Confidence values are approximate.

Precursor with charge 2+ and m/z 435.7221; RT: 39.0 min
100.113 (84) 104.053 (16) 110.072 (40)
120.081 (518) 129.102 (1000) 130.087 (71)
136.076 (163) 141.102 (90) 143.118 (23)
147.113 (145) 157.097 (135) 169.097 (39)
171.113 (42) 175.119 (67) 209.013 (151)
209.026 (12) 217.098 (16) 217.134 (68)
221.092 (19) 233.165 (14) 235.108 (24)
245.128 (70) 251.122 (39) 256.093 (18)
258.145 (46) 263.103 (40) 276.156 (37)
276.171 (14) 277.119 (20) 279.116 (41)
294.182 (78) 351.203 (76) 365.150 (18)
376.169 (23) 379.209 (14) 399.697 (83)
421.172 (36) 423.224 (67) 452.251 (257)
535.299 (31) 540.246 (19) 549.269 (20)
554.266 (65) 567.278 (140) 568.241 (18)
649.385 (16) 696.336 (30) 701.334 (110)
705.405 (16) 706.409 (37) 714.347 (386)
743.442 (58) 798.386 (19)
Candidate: GVFDTGFK - 0.99
Formula: C41H59N9O12; Precursor error: +1.5 ppm; Matched intensity: 63%; Bond coverage: 6 of 7; Residues the ladder does not order: G1-V2
Peaks accounted for: 129.102: a2, 120.081: imm(F), 714.347: y6, 452.251: y4, 147.113: y1, 567.278: y5, 157.097: b2, 294.182: y2, 351.203: y3, 130.087: y1-NH3, 263.103: internal-FD, 421.172: internal-FDTG, 696.336: y6-H2O, 235.108: internal-FD-CO, 549.269: y5-H2O, 276.171: a3
Apparently also in the isolation window: APFMFEK, charge 2, m/z 435.22; its peaks: 169.097: b2, 276.156: y2, 423.224: y3, 554.266: y4, 701.334: y5, 798.386: y6

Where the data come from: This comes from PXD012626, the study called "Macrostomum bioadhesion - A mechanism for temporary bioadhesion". The sample was taken from Macrostomum lignano. Sample details: strain: DV1; material: tail tissue; extract: deglycosylated. Proteins were proteolysed with trypsin. Note that the data were acquired on Q Exactive with HCD fragmentation.